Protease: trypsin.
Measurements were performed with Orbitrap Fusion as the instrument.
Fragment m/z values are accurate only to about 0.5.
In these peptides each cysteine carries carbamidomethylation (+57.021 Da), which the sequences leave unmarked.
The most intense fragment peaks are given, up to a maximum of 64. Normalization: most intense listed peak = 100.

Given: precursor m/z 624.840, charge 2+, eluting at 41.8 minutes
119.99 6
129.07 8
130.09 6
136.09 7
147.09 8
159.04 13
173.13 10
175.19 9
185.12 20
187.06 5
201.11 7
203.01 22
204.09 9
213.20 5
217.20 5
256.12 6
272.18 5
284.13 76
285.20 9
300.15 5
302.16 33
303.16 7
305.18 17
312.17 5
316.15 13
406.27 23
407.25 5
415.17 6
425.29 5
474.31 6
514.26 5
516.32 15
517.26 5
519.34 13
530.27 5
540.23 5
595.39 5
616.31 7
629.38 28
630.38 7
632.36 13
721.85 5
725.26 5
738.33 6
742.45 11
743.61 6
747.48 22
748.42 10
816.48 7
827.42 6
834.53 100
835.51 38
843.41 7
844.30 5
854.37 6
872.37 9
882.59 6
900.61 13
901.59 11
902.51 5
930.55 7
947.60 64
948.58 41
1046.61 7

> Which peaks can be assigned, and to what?
147.09 = y(1), 305.18 = y(3), 406.27 = y(4), 519.34 = y(5), 632.36 = y(6), 747.48 = y(7), 834.53 = y(8), 947.60 = y(9), 1046.61 = y(10), 203.01 = b(2), 302.16 = b(3), 415.17 = b(4), 843.41 = b(8), 129.07 = y(1)-H2O, 187.06 = y(2)-NH3, 816.48 = y(8)-H2O, 930.55 = y(9)-NH3, 185.12 = b(2)-H2O, 284.13 = b(3)-H2O, 175.19 = a(2), 407.25 = y(4) 13C, 748.42 = y(7) 13C, 835.51 = y(8) 13C, 948.58 = y(9) 13C

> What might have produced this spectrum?
DSVLSDLLTTGK
Estimated confidence: 99%
Lower-ranked matches: n/a

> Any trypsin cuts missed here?
None were missed.

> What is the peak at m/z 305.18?
The signal at m/z 305.18 is annotated y(3): the last 3 residues (TGK), charge 1+.